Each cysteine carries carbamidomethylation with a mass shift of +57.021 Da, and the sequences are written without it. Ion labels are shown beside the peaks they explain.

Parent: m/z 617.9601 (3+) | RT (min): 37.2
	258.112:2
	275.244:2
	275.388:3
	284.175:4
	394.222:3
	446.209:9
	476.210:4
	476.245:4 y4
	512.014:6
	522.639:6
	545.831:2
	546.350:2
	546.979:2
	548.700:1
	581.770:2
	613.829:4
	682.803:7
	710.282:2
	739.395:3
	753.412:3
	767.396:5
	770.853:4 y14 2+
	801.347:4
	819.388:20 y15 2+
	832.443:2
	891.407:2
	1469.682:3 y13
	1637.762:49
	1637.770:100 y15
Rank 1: DVPAANVHWDEAASDVR, probability 0.90
Formula: C79H118N24O28
Monoisotopic mass: 1850.8547 Da
Explained intensity: 50%
Backbone bonds with an ion: 4 of 16
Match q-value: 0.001
Protein: Dihydrolipoamide acetyltransferase component of pyruvate dehydrogenase complex (DLA3p, A8HYH4)
Residues whose order the peaks leave open: D1-V2, A5-A13, S14-R17

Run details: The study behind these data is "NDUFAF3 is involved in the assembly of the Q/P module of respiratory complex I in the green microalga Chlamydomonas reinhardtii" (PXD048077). The sample is from Chlamydomonas reinhardtii. Conditions of this sample: material: purified mitochondria; extract: immunoprecipitation eluate. Enzyme used for proteolysis: trypsin. Note that the instrument was Q Exactive.